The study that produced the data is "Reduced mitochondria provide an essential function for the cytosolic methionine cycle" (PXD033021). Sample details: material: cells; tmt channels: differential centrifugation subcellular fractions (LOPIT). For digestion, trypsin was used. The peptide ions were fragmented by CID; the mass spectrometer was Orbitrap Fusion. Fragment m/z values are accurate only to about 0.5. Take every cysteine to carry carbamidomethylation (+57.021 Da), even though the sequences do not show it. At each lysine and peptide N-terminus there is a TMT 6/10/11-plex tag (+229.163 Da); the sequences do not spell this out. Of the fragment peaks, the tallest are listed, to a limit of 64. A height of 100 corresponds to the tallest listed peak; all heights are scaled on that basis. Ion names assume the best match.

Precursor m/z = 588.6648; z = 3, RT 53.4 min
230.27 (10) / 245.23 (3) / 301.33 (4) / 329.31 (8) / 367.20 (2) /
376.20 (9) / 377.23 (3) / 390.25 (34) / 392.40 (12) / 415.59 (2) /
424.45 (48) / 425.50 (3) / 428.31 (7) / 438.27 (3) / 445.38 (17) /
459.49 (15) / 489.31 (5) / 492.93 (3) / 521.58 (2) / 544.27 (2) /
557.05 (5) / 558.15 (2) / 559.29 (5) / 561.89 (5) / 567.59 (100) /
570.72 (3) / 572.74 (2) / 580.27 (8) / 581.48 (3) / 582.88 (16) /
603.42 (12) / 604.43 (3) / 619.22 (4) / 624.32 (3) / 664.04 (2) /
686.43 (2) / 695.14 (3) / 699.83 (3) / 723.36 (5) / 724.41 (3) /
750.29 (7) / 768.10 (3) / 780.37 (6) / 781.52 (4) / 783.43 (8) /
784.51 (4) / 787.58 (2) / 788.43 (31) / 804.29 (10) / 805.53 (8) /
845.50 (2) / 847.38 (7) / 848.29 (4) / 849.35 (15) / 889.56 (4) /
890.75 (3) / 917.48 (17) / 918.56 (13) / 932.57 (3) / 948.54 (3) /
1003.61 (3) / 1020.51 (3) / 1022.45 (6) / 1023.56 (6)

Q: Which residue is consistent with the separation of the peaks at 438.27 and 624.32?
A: The match is tryptophan (W): gap 186.05, residue mass 186.08.

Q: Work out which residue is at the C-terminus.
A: Lysine (K)

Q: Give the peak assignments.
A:
ion	m/z
y1 +K	376.20
y2 +L	489.31
y3 +N	603.42
y4 +M[+15.9949]	750.29
y5 +P	847.38
y5 2+	424.45
y8 2+ +VGH	570.72
b1 +H	367.20
b2 +A	438.27
b3 +W	624.32
b4 +V	723.36
b5 +G	780.37
b6 +H	917.48
b6 2+	459.49
precursor-H2O 3+	582.88
y1 13C	377.23
y3 13C	604.43
b4 13C	724.41
b5 13C	781.52
y5 13C	848.29
b6 13C	918.56

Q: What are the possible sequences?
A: HAWVGHPM[+15.9949]NLK
Estimated confidence: 99%

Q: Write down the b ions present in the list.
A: b1, b2, b3, b4, b5 and b6.